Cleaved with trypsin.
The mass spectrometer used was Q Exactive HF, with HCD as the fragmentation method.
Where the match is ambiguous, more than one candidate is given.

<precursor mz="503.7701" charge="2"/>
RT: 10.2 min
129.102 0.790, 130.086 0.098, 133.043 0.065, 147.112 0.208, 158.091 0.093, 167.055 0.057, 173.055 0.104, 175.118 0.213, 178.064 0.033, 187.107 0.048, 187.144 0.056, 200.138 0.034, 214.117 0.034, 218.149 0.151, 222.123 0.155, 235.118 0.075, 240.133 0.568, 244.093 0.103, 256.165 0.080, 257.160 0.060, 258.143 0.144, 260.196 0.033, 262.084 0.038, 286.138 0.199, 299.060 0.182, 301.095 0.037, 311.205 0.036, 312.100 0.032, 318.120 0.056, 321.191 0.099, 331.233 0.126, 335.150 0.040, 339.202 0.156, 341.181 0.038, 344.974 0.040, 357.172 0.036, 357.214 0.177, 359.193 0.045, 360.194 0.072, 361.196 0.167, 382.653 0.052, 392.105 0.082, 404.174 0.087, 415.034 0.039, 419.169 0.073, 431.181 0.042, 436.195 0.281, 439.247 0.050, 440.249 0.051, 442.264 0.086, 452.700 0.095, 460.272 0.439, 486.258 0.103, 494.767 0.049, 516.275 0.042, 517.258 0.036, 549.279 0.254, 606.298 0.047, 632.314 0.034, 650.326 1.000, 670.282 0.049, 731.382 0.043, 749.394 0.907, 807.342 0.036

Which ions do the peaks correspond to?
175.118 (y1); 335.150 (y2); 436.195 (y3); 549.279 (y4); 650.326 (y5); 749.394 (y6); 439.247 (y7²⁺); 258.143 (b2); 357.214 (b3); 158.091 (y1-NH3); 318.120 (y2-NH3); 419.169 (y3-NH3); 632.314 (y5-H2O); 731.382 (y6-H2O); 240.133 (b2-H2O); 339.202 (b3-H2O); 440.249 (b4-H2O); 494.767 (parent-H2O²⁺); 262.084 (internal TC(cam)); 133.043 (C(cam) immonium)

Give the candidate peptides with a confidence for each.
EKVTITC(cam)R [0.99]

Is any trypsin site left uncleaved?
n = 1; after K2.

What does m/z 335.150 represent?
Identity of m/z 335.150: y2 - the last 2 residues (CR), charge 1+.

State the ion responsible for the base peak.
What appears at m/z 650.326 is y5, namely the last 5 residues (TITCR), charge 1+.